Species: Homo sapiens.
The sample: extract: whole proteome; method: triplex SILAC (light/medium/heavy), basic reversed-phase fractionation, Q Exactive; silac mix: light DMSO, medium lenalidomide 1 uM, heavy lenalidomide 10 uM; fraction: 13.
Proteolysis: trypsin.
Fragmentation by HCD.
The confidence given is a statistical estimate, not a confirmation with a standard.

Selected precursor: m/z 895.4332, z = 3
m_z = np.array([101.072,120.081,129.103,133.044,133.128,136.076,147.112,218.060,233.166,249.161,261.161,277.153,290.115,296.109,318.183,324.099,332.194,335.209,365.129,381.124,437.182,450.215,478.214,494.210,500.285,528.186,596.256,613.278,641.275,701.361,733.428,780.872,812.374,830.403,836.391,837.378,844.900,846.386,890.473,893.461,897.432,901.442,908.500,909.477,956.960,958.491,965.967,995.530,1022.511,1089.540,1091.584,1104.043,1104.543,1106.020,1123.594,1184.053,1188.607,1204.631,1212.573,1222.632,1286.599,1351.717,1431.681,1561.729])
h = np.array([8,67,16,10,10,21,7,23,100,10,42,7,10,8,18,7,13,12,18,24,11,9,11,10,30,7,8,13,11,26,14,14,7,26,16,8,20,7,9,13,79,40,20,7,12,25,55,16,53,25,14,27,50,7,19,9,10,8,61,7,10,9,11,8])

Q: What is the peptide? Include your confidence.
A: LFGC[+57.0215]YIELQENEVMKEGGSPAGQK, very high

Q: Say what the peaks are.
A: [(147.112, "y1"), (332.194, "y3"), (500.285, "y5"), (701.361, "y8"), (830.403, "y9"), (958.491, "y10"), (1089.540, "y11"), (1188.607, "y12"), (780.872, "y15²⁺"), (844.900, "y16²⁺"), (901.442, "y17²⁺"), (965.967, "y18²⁺"), (1022.511, "y19²⁺"), (1104.043, "y20²⁺"), (1184.053, "y21²⁺"), (1212.573, "y22²⁺"), (261.161, "b2"), (318.183, "b3"), (478.214, "b4"), (641.275, "b5"), (129.103, "y1-H2O"), (836.391, "y16-NH3²⁺"), (956.960, "y18-H2O²⁺"), (233.166, "a2"), (450.215, "a4"), (613.278, "a5"), (218.060, "int. GC[+57.0215]"), (365.129, "int. FGC[+57.0215]"), (381.124, "int. GC[+57.0215]Y"), (494.210, "int. GC[+57.0215]YI"), (101.072, "imm(Q)"), (120.081, "imm(F)"), (133.044, "imm(C(cam))"), (136.076, "imm(Y)"), (1104.543, "y20²⁺ 13C")]